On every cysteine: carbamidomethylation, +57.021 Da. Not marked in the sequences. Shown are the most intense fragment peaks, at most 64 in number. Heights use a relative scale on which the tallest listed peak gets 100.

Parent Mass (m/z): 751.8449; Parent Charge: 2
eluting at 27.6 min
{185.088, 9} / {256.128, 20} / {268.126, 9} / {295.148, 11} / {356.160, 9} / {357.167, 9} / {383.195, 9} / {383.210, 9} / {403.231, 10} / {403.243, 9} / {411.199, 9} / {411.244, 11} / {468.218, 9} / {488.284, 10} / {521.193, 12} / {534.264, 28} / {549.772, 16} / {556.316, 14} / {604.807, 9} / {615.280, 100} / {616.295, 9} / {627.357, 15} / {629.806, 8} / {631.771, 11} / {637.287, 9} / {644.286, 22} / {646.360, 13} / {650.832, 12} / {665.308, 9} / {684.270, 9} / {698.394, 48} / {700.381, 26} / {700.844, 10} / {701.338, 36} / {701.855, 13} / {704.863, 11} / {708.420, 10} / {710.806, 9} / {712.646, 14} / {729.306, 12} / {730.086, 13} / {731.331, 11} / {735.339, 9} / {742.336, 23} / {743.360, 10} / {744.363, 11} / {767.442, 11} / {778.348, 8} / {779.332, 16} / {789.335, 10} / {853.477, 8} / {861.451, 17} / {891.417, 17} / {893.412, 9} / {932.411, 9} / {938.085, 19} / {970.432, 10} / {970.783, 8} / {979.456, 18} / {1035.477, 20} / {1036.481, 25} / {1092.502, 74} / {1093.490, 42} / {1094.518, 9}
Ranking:
#1 SSVHGGSIEDMVER (99%)
Mods: none
Monoisotopic mass: 1501.6831 Da
Precursor mass error: -5.2 ppm
Matched intensity: 31%
Cleavages seen: 7 of 13
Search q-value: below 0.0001
Protein match: Interferon-induced protein 44-like (IFI44L, Q53G44)
Position in protein: 30-43
Species: Homo sapiens
Observed mass: 1501.675 Da
Order not fixed by the main ion series: S1-V3, G6-S7, E9-D10, V12-R14
Fragment ions: y3 = 403.231 | y4 = 534.264 | y6 = 778.348 | y7 = 891.417 | y9 = 1035.477 | y10 = 1092.502 | y11^2 = 615.280 | b4 = 411.199 | b5 = 468.218 | b3-H2O = 256.128 | y9 M+1 = 1036.481

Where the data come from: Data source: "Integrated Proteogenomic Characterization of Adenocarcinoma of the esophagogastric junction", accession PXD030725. The biological material was derived from Homo sapiens. Tissue ground under liquid nitrogen, lysed, TCA precipitated, trypsin digested; phosphopeptides enriched by IMAC; nanoElute reversed-phase gradient, timsTOF Pro in PASEF mode. Sample details: material: esophagogastric junction tissue. Digestion: trypsin.